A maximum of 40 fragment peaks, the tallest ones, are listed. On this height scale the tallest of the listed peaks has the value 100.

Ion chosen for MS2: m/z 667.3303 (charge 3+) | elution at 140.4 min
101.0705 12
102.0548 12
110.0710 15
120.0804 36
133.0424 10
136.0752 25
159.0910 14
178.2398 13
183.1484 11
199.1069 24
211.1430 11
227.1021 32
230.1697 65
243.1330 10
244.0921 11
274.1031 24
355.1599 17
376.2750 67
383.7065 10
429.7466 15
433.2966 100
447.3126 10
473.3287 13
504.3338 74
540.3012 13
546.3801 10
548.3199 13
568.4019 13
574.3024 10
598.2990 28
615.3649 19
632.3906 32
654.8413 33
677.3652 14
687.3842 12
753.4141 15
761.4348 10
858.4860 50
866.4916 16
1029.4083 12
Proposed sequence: SGEYWC[Carbamidomethyl]VFLPEQAGK[TMT6plex]
Estimated confidence: 99%
Lower-ranked matches: none close
Error: -1.1 ppm | Matched intensity: 72% | Cleavages seen: 8 of 14 | Precursor neutral mass: 1998.969 Da | Stretches of unproven order: S1-E3, Y4-F8
Peak labels: Imm-Q = 101.0705 | Imm-E = 102.0548 | Imm-F = 120.0804 | Imm-C(cam) = 133.0424 | Imm-Y = 136.0752 | Imm-W = 159.0910 | internal LP-CO = 183.1484 | internal PE-CO = 199.1069 | internal LP = 211.1430 | internal PE = 227.1021 | cleaved tag = 230.1697 | b3 = 274.1031 | internal PEQ = 355.1599 | y1 = 376.2750 | y6++ = 429.7466 | y2 = 433.2966 | y3 = 504.3338 | y4-NH3 = 615.3649 | y4 = 632.3906 | y5 = 761.4348 | y6 = 858.4860 | b8 = 1029.4083

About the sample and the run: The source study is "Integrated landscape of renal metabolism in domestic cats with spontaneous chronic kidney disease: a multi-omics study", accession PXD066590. The sample material stems from Felis catus. Sample conditions: material: kidney cortex. Digestion: trypsin. Run on Orbitrap Fusion Lumos.